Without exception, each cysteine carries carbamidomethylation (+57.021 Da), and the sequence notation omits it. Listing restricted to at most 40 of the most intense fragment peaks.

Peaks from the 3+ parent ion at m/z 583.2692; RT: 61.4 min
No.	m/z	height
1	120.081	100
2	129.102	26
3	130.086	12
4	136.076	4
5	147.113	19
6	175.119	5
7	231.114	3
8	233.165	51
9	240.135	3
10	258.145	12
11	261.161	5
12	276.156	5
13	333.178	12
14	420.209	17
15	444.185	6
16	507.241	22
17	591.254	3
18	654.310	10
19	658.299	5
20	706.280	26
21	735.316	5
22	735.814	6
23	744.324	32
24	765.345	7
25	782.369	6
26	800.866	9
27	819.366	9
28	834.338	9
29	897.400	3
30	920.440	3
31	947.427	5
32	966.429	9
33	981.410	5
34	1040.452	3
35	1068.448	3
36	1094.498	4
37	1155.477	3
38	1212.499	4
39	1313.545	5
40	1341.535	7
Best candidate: FLGDRDFN[+0.9840]QFSSGEK
Assignment confidence: confident, 99%
Calculated mass: 1746.7849 Da | Mass error: +0.5 ppm | Intensity explained: 79% | Bonds covered: 11 of 14 | From protein: Alpha-fetoprotein (AFP, P02771) | Organism: Homo sapiens | Residues whose order the peaks leave open: G3-D4, R5-F7
Annotated peaks: imm. F 120.08; y1-H2O 129.10; y1-NH3 130.09; y1 147.11; a2 233.17; y2-H2O 258.15; b2 261.16; y2 276.16; y3 333.18; y4 420.21; int GDRD 444.19; y5 507.24; y6 654.31; y11^2 658.30; y13-H2O^2 735.32; y13-NH3^2 735.81; y13^2 744.32; y7-NH3 765.35; y7 782.37; y14^2 800.87; y8 897.40; b8 966.43; b9 1094.50

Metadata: This sample is of Homo sapiens origin. The sample: clinical group: histologically normal; time: fetal; material: heart; extract: basic reversed-phase peptide fractionation; method: basic reversed-phase fractionation, LTQ Orbitrap Elite; fraction: 03. The proteins underwent trypsin digestion. Method used for fragmentation: HCD.